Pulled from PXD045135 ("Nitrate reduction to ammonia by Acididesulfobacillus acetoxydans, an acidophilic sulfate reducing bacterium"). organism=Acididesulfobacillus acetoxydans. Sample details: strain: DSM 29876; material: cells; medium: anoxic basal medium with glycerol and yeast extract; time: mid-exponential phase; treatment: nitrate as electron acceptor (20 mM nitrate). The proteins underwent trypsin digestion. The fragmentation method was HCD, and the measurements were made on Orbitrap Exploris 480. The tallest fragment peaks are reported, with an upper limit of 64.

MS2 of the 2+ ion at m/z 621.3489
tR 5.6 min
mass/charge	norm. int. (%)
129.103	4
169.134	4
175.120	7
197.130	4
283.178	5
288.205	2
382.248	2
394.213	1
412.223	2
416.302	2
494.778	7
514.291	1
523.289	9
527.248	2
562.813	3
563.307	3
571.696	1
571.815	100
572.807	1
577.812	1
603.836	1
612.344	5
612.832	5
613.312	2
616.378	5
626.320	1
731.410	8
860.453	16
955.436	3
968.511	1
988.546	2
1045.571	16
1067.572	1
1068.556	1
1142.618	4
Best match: VPGKEDAELKR
Confidence in the match: 99%
PTMs: none
Molecular formula: C53H92N16O18
Theoretical neutral mass: 1240.6776 Da
Cleavages seen: 8 of 10
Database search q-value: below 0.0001
Annotated peaks:
571.815,y10++
860.453,y7
1045.571,y9
523.289,y9++
731.410,y6
175.120,y1
494.778,y8++
616.378,y5
283.178,internal PGK
612.344,p-H2O++
612.832,p-NH3++
197.130,b2
169.134,a2
1142.618,y10
563.307,y10-NH3++
562.813,y10-H2O++
382.248,b4
527.248,internal PGKED
988.546,y8
412.223,internal PGKE
416.302,y3
1067.572,b10
514.291,y9-H2O++
626.320,b6